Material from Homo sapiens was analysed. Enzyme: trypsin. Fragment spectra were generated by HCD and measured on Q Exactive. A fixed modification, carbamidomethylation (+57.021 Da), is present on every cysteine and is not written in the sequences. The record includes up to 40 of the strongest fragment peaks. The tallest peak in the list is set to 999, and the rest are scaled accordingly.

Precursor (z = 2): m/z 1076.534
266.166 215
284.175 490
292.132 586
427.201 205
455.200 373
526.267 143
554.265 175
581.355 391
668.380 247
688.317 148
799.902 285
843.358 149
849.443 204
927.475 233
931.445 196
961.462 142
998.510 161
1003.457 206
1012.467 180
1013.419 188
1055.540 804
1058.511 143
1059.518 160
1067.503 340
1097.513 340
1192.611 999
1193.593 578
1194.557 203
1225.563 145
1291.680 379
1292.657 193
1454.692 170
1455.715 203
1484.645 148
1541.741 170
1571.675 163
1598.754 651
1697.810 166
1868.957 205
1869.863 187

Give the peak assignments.
284.175 y2 +HK | 581.355 y5 +PSL | 668.380 y6 +S | 927.475 y8 +MQ | 998.510 y9 +A | 1055.540 y10 +G | 1192.611 y11 +H | 1291.680 y12 +V | 1454.692 y13 +Y | 1541.741 y14 +S | 1598.754 y15 +G | 799.902 y15++ | 1697.810 y16 +V | 849.443 y16++ | 292.132 b3 +SGF | 455.200 b4 +Y | 554.265 b5 +V | 1097.513 b10 | 1225.563 b12 +GA | 1484.645 b14 +MQ | 1571.675 b15 +S | 1003.457 b19++ | 843.358 b8-H2O | 427.201 a4 | 526.267 a5 | 1067.503 precursor-H2O++

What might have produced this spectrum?
SGFYVGSYVHGAMQSPSLHK, 99%

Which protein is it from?
Elongation factor Ts, mitochondrial (TSFM, P43897), residues 209 to 228.

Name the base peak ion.
The peak at m/z 1192.611 is y11: the last 11 residues (HGAMQSPSLHK), charge 1+.

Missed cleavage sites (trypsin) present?
None were missed.